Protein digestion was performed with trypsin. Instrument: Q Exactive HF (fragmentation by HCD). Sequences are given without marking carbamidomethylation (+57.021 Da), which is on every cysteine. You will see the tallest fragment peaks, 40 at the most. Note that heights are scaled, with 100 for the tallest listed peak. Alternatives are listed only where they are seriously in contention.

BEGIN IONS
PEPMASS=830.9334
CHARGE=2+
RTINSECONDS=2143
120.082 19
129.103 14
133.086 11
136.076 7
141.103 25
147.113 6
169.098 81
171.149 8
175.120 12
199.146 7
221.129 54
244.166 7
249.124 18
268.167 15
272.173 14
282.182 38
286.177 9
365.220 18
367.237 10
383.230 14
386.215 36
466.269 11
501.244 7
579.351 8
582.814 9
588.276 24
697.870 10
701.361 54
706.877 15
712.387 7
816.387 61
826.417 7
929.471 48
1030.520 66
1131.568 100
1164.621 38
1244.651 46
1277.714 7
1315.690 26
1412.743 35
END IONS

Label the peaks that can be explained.
y1 175.120, y2 272.173, y3 386.215, y4 501.244, y5 588.276, y6 701.361, y7 816.387, y8 929.471, y9 1030.520, y10 1131.568, y11 1244.651, y12 1315.690, y13 1412.743, y13(2+) 706.877, b2 249.124, y13-H2O(2+) 697.870, a2 221.129, internal PA-CO 141.103, internal PA 169.098, internal ALT-H2O 268.167, internal PAL 282.182, internal ALT 286.177, internal PALT 383.230, immonium F 120.082

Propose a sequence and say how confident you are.
1) TFPALTTLDLSDNPR [99%]

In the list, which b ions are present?
b2.

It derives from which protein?
Monocyte differentiation antigen CD14 (CD14, A0A384C5L2, Ursus maritimus), residues 288 to 302.

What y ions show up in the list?
y1, y2, y3, y4, y5, y6, y7, y8, y9, y10, y11, y12 and y13.

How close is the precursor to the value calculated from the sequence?
Error in ppm: +3.3 (calculated m/z 830.9307).